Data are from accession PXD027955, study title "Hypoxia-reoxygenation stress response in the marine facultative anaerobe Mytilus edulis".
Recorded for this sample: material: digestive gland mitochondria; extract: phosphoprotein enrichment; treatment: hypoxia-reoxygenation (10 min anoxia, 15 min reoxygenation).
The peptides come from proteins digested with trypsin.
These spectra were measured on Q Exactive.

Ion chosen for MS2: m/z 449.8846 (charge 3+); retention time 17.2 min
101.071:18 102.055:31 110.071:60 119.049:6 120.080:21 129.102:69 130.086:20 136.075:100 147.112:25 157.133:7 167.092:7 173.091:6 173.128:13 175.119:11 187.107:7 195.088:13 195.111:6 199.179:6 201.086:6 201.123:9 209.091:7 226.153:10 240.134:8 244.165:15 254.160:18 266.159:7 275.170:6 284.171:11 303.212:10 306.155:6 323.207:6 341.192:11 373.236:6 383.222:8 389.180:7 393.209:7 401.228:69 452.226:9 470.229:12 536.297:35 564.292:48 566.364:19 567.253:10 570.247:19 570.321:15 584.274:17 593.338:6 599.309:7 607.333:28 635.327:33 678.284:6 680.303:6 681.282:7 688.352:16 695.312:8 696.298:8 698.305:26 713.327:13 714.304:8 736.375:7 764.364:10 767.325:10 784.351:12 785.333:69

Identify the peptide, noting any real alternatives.
#1 RPFYAENEGHK (99%)

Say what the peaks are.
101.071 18 unknown
102.055 31 Imm-E
110.071 60 Imm-H
119.049 6 unknown
120.080 21 Imm-F
129.102 69 y1-H2O+
130.086 20 y1-NH3+
136.075 100 Imm-Y
147.112 25 y1+
157.133 7 unknown
167.092 7 int(GH-CO)
173.091 6 int(AE-CO)
173.128 13 unknown
175.119 11 unknown
187.107 7 unknown
195.088 13 int(GH)
195.111 6 unknown
199.179 6 unknown
201.086 6 int(AE)
201.123 9 unknown
209.091 7 unknown
226.153 10 unknown
240.134 8 unknown
244.165 15 unknown
254.160 18 b2+
266.159 7 y2-H2O+
275.170 6 unknown
284.171 11 y2+
303.212 10 unknown
306.155 6 unknown
323.207 6 unknown
341.192 11 y3+
373.236 6 a3+
383.222 8 b3-H2O+
389.180 7 unknown
393.209 7 unknown
401.228 69 b3+
452.226 9 y4-H2O+
470.229 12 y4+
536.297 35 a4+
564.292 48 b4+
566.364 19 unknown
567.253 10 y5-NH3+
570.247 19 unknown
570.321 15 unknown
584.274 17 y5+
593.338 6 unknown
599.309 7 unknown
607.333 28 a5+
635.327 33 b5+
678.284 6 unknown
680.303 6 unknown
681.282 7 unknown
688.352 16 unknown
695.312 8 y6-H2O+
696.298 8 y6-NH3+
698.305 26 unknown
713.327 13 y6+
714.304 8 unknown
736.375 7 a6+
764.364 10 b6+
767.325 10 y7-NH3+
784.351 12 y7+
785.333 69 unknown

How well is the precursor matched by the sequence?
The m/z should be 449.8862 in theory, so the error is -3.5 ppm.

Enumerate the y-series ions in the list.
y1, y2, y3, y4, y5, y6 and y7.